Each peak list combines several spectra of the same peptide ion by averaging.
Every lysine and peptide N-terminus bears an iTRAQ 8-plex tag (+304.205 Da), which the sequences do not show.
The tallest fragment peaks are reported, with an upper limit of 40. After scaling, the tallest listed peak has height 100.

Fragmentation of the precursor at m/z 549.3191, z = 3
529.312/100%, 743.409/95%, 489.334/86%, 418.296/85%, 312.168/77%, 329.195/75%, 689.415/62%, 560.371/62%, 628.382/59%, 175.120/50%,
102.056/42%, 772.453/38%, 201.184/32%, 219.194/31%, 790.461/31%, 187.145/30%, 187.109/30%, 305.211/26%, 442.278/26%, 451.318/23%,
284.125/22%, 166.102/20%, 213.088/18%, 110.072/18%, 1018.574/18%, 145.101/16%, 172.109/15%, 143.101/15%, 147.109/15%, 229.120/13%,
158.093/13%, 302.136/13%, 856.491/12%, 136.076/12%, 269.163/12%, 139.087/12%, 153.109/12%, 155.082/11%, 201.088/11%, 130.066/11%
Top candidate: LAAETIDVSLPGR
Assignment confidence: near certain, 99%
Elemental formula: C65[13C]7H124N19[15N]O23 | Monoisotopic mass: 1644.9353 Da | Source protein: Phenylalanine--tRNA ligase alpha subunit (pheS, P08312) | Species: Escherichia coli
Fragment annotation: imm(E) at 102.056 | internal-PG at 155.082 | y1-NH3+ at 158.093 | y1+ at 175.120 | internal-VS at 187.109 | internal-AE at 201.088 | internal-ID at 229.120 | internal-AET-H2O at 284.125 | internal-AET at 302.136 | whole tag at 305.211 | y3-NH3+ at 312.168 | y3+ at 329.195 | b1+ at 418.296 | y4+ at 442.278 | b2+ at 489.334 | y5+ at 529.312 | b3+ at 560.371 | y6+ at 628.382 | b4+ at 689.415 | y7+ at 743.409 | b5-H2O+ at 772.453 | b5+ at 790.461 | y8+ at 856.491 | b7+ at 1018.574

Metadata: Taxonomy: Escherichia coli. Fragmentation type: HCD.